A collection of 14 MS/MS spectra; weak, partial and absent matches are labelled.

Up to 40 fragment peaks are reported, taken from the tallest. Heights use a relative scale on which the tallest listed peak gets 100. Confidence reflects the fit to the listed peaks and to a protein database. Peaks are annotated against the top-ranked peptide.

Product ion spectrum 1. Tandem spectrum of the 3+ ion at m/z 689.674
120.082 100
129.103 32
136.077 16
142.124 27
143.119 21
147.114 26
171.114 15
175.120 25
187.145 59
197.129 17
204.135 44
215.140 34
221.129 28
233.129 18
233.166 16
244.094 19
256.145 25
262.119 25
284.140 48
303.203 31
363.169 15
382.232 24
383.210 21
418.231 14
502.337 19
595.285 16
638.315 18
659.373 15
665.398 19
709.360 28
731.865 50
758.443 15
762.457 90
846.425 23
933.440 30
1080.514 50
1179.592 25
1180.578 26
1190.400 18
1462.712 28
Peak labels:
147.11 y1
204.14 y2
303.20 y3
418.23 y4
638.32 y6
709.36 y7
846.43 y8
933.44 y9
1080.51 y10
1179.59 y11
1462.71 y13
731.87 y13(2+)
215.14 b2
129.10 y1-18
197.13 b2-18
187.15 a2
244.09 internal-NE
256.15 internal-PW-28
262.12 internal-FN
284.14 internal-PW
363.17 internal-TFN
383.21 internal-PWV
120.08 immonium F
136.08 immonium Y
Peptide candidates: {"ITFNEPWVFSHAGYDVGK": "99%"}
Calculated monoisotopic mass: 2065.9898 Da
Share of listed intensity explained: 67%
Backbone bonds with an ion: 12 of 17

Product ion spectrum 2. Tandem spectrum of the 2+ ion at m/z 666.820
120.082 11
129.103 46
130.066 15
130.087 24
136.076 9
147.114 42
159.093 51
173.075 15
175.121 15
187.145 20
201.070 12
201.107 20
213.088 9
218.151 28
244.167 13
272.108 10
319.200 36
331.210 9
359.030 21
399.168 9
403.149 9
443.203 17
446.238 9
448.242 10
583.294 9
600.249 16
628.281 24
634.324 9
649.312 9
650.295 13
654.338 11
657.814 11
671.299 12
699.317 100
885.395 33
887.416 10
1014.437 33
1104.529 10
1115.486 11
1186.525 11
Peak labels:
147.11 y1
218.15 y2
319.20 y3
448.24 y4
634.32 y5
628.28 b6
699.32 b7
885.40 b8
1014.44 b9
1115.49 b10
1186.53 b11
129.10 y1-18
130.09 y1-17
657.81 precursor-18(2+)
159.09 immonium W
Peptide candidates: {"M(+15.99)VAE(-18.01)QAAWETAK": "75%"}

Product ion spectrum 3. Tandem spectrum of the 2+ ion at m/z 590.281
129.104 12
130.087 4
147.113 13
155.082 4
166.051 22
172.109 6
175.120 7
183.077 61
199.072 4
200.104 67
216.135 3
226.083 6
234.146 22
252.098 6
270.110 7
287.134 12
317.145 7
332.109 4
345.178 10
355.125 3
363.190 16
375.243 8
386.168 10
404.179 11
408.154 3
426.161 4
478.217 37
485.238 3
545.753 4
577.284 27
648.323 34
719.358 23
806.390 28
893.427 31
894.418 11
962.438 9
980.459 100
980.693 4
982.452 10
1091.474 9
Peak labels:
147.11 y1
234.15 y2
363.19 y3
478.22 y4
577.28 y5
648.32 y6
719.36 y7
806.39 y8
893.43 y9
980.46 y10
200.10 b2
287.13 b3
129.10 y1-18
130.09 y1-17
216.14 y2-18
345.18 y3-18
962.44 y10-18
545.75 y11-18(2+)
183.08 b2-17
270.11 b3-17
172.11 a2
317.15 internal-SSAA
332.11 internal-DES
Peptide candidates: {"AQSSSAAVDESK": "99%"}
Calculated monoisotopic mass: 1178.5415 Da
Share of listed intensity explained: 81%
Backbone bonds with an ion: 10 of 11

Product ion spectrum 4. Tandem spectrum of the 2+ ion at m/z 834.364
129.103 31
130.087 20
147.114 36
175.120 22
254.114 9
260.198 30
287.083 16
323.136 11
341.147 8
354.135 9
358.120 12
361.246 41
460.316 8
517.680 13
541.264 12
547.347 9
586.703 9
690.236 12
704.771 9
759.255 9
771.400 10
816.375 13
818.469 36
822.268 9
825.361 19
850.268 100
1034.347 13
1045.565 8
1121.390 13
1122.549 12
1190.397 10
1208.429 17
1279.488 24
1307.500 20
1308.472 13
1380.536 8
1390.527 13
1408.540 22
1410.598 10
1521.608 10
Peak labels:
147.11 y1
260.20 y2
361.25 y3
460.32 y4
547.35 y5
818.47 y8
690.24 b7
850.27 b8
1034.35 b10
1121.39 b11
1208.43 b12
1307.50 b13
1408.54 b14
1521.61 b15
129.10 y1-18
130.09 y1-17
1190.40 b12-18
1390.53 b14-18
822.27 a8
1279.49 a13
1380.54 a14
825.36 precursor-18(2+)
287.08 internal-C(+57.02)S(-18.01)G
358.12 internal-GAC(+57.02)S(-18.01)
Peptide candidates: {"M(+15.99)QGAC(+57.02)S(-18.01)GC(+57.02)PSSSVTLK": "25%"}

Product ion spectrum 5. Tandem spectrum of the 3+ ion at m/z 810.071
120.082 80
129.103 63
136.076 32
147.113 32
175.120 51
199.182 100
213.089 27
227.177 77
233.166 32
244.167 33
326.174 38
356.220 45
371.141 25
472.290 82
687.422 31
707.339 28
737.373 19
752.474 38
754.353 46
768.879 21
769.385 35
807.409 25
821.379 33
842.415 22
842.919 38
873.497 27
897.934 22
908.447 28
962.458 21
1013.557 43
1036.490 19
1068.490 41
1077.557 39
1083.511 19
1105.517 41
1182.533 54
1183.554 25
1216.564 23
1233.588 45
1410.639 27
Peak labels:
175.12 y1
472.29 y4
687.42 y6
873.50 y7
1077.56 y9
768.88 y14(2+)
842.42 y15(2+)
227.18 b2
356.22 b3
1013.56 y9-64
897.93 y16-17(2+)
1068.49 b19-17(2+)
199.18 a2
120.08 immonium F
769.39 y14(2+) isotope
842.92 y15(2+) isotope
Peptide candidates: {"LLEMQQFGDTSVGM(+15.99)WSKPTVR picked at isotope +2": "85%"}
Calculated monoisotopic mass: 2425.1770 Da
Share of listed intensity explained: 49%
Backbone bonds with an ion: 9 of 20

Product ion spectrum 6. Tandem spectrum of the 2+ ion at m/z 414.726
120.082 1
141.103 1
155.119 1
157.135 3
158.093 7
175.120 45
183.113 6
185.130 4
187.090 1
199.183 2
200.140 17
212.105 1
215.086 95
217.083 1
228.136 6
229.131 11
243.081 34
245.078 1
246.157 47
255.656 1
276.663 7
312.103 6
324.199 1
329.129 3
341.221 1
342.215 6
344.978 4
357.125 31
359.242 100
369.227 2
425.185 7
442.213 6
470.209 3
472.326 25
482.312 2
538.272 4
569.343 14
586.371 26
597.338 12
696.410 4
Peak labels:
175.12 y1
246.16 y2
359.24 y3
472.33 y4
586.37 y5
243.08 b2
357.13 b3
470.21 b4
158.09 y1-17
229.13 y2-17
342.22 y3-17
569.34 y5-17
215.09 a2
329.13 a3
442.21 a4
157.14 internal-IA-28
185.13 internal-IA
200.14 internal-NI-28
228.14 internal-NI
341.22 internal-NII
Peptide candidates: {"C(+39.99)VNIIAR": "75%"}

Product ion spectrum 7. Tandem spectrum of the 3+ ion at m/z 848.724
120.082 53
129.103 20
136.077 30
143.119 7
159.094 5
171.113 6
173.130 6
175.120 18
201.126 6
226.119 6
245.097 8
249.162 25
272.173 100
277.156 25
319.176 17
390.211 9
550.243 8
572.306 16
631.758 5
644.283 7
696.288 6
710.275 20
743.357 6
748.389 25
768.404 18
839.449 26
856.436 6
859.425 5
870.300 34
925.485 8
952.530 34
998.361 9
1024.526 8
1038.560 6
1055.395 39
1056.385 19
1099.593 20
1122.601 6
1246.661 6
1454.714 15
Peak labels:
175.12 y1
319.18 y3
390.21 y4
550.24 y5
710.28 y6
870.30 y7
998.36 y8
1055.40 y9
171.11 b2
768.40 b7
839.45 b8
952.53 b9
1099.59 b10
1246.66 b11
143.12 a2
120.08 immonium F
Peptide candidates: {"AVELAHFALFFNQGQC(+57.02)C(+57.02)C(+57.02)AGSR picked at isotope +1": "99%"}
Calculated monoisotopic mass: 2542.1304 Da
Share of listed intensity explained: 47%
Backbone bonds with an ion: 14 of 21

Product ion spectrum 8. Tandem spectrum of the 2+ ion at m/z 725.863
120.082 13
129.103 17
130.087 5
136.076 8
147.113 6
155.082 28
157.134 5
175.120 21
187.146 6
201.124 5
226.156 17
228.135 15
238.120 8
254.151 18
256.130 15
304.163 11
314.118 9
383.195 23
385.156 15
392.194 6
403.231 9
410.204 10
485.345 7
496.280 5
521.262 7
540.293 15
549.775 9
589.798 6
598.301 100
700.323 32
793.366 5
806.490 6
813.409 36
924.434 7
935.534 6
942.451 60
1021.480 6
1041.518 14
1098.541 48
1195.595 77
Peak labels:
175.12 y1
304.16 y2
403.23 y3
540.29 y4
700.32 y5
813.41 y6
942.45 y7
1041.52 y8
521.26 y8(2+)
1098.54 y9
549.78 y9(2+)
1195.60 y10
598.30 y10(2+)
256.13 b2
410.20 b4
924.43 y7-18
238.12 b2-18
392.19 b4-18
228.14 a2
155.08 internal-PG
254.15 internal-PGV
383.20 internal-PGVE
496.28 internal-PGVEL
Peptide candidates: {"(+27.99)-NLPGVELC(+57.02)HVER": "80%"}

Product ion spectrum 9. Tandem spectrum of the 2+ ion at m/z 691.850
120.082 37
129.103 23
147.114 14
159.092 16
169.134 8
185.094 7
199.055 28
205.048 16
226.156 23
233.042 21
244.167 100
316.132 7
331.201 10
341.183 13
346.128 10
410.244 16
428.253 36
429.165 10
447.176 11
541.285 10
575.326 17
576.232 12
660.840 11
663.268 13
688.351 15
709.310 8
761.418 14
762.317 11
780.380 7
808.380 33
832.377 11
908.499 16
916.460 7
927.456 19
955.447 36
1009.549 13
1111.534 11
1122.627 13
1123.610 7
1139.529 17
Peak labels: none
Peptide candidates: no reliable match

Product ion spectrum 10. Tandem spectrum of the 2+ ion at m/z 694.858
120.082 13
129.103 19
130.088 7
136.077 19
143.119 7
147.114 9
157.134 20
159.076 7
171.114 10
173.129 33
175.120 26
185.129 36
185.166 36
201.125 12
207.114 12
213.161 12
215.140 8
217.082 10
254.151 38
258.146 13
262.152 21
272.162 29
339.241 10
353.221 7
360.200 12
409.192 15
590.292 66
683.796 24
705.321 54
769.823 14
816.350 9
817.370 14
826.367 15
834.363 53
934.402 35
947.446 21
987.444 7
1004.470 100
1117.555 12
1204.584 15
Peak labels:
175.12 y1
360.20 y3
590.29 y5
705.32 y6
834.36 y7
947.45 y8
1004.47 y9
1117.56 y10
1204.58 y11
185.13 b2
272.16 b3
816.35 y7-18
987.44 y9-17
254.15 b3-18
157.13 a2
143.12 internal-IG-28
159.08 internal-AS
171.11 internal-IG
173.13 internal-SI-28
201.13 internal-SI
217.08 internal-N(+0.98)T
258.15 internal-SIG
Peptide candidates: {"LASIGLEN(+0.98)TEANR": "99%"}
Calculated monoisotopic mass: 1387.6943 Da
Share of listed intensity explained: 67%
Backbone bonds with an ion: 9 of 12

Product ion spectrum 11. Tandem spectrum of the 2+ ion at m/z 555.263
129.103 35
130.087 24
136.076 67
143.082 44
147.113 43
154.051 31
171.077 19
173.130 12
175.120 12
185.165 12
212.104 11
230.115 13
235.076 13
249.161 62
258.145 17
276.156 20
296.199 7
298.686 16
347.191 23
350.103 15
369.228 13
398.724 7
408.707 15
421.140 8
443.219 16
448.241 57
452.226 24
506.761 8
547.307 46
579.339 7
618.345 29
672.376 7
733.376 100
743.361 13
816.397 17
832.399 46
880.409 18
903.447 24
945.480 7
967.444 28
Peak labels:
147.11 y1
276.16 y2
347.19 y3
448.24 y4
547.31 y5
618.35 y6
733.38 y7
880.41 y8
967.44 y9
143.08 b2
230.12 b3
129.10 y1-18
130.09 y1-17
258.15 y2-18
903.45 y9-64
212.10 b3-18
235.08 internal-SM(+15.99)
350.10 internal-SM(+15.99)D
421.14 internal-ASM(+15.99)D
Peptide candidates: {"AASM(+15.99)DAVTAEK": "99%"}
Calculated monoisotopic mass: 1108.5070 Da
Share of listed intensity explained: 57%
Backbone bonds with an ion: 9 of 10

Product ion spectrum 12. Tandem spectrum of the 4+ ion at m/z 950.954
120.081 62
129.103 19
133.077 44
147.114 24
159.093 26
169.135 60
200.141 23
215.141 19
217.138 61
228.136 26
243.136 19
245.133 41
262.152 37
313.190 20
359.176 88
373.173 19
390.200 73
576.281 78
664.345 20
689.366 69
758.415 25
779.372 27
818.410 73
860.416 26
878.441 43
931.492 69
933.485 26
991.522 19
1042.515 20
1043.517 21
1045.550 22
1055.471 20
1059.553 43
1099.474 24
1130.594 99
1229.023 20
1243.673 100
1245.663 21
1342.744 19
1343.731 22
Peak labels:
147.11 y1
390.20 y3
576.28 y4
689.37 y5
818.41 y6
931.49 y7
1059.55 y8
1130.59 y9
1243.67 y10
1342.74 y11
245.13 b2
359.18 b3
1229.02 b22(2+)
129.10 y1-18
373.17 y3-17
1099.47 b20-17(2+)
217.14 a2
200.14 internal-NL-28
215.14 internal-LE-28
228.14 internal-NL
243.14 internal-LE
313.19 internal-IAQ
120.08 immonium F
159.09 immonium W
Peptide candidates: {"LMNLGC(+57.02)ATGHPSFVM(+15.99)SC(+57.02)SFTNQVIAQLELWNEK picked at isotope +2": "85%"}
Calculated monoisotopic mass: 3797.7674 Da
Share of listed intensity explained: 71%
Backbone bonds with an ion: 12 of 32

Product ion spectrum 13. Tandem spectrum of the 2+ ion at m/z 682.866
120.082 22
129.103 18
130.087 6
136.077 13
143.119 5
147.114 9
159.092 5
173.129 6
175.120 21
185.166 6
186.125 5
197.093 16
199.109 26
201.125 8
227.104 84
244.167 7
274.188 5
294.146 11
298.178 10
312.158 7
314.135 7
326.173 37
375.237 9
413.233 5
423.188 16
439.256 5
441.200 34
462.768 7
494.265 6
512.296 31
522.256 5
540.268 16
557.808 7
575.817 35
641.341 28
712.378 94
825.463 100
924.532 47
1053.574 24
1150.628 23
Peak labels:
175.12 y1
274.19 y2
375.24 y3
512.30 y4
641.34 y5
712.38 y6
825.46 y7
413.23 y7(2+)
924.53 y8
462.77 y8(2+)
1053.57 y9
1150.63 y10
575.82 y10(2+)
312.16 b3
441.20 b4
540.27 b5
197.09 b2-18
294.15 b3-18
423.19 b4-18
522.26 b5-18
173.13 internal-TV-28
199.11 internal-PE-28
201.13 internal-TV
227.10 internal-PE
326.17 internal-PEV
439.26 internal-PEVI
Peptide candidates: {"VS(+27.99)PEVIAEHTVR": "50%", "(+27.99)-VSPEVIAEHTVR": "35%"}

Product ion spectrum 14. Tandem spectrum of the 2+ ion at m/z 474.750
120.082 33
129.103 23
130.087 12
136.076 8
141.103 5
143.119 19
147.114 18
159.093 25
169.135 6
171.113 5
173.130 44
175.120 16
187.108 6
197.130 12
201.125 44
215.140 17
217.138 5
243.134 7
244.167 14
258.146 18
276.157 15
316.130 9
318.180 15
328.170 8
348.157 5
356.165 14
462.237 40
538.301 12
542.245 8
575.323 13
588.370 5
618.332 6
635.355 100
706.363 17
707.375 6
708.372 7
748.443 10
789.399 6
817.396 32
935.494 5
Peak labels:
147.11 y1
276.16 y2
462.24 y3
575.32 y4
706.36 y5
243.13 b2
129.10 y1-18
130.09 y1-17
258.15 y2-18
789.40 y6-18
356.17 b3-18
215.14 a2
159.09 immonium W
Peptide candidates: {"(+27.99)-ITMIWEK": "80%", "IT(+27.99)MIWEK": "10%"}

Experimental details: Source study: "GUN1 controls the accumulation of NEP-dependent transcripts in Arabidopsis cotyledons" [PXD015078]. The origin of the sample is Arabidopsis thaliana. Soluble proteins from ground 6 DAS seedlings in HEPES buffer, short SDS-PAGE, in-gel trypsin digestion; nanoLC on a 40 cm C18 column, 60 min gradient, Q Exactive HF DDA (top 30). Digestion was done with trypsin.